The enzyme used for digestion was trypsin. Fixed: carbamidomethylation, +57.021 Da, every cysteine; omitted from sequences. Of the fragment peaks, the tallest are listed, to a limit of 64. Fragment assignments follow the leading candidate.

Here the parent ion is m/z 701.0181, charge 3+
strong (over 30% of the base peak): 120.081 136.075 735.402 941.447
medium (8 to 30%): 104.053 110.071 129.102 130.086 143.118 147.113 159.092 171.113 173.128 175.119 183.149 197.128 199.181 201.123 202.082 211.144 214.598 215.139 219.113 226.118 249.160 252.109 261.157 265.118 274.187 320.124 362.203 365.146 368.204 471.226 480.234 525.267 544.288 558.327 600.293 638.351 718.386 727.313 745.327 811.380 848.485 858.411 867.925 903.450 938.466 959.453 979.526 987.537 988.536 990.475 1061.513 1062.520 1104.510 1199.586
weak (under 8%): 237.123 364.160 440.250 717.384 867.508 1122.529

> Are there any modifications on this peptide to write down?
No modification to report.

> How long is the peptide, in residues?
Number of residues: 18.

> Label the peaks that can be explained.
y1 = 147.11 | y3 = 261.16 | y4 = 362.20 | y5 = 525.27 | y6 = 638.35 | y7 = 735.40 | y7++ = 368.20 | y8 = 848.49 | y9 = 979.53 | b2 = 252.11 | b6 = 745.33 | b7 = 858.41 | b8 = 959.45 | b8++ = 480.23 | b9 = 1122.53 | y1-H2O = 129.10 | y1-NH3 = 130.09 | y7-H2O = 717.38 | y7-NH3 = 718.39 | b6-H2O = 727.31 | b6-H2O++ = 364.16 | b8-H2O = 941.45 | b8-H2O++ = 471.23 | b9-H2O = 1104.51 | int(IP-CO) = 183.15 | int(TL-H2O) = 197.13 | int(IP) = 211.14 | int(TL) = 215.14 | int(TY-CO) = 237.12 | int(TY) = 265.12 | immonium M = 104.05 | immonium H = 110.07 | immonium Y = 136.08

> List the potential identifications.
NHYQTTLTYMIPLYTGGK (0.99)

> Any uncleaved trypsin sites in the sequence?
Zero missed sites.

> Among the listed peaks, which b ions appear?
b2, b6, b7, b8 and b9.

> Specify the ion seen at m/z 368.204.
The ion at m/z 368.204 is y7++, corresponding to the last 7 residues (PLYTGGK), charge 2+.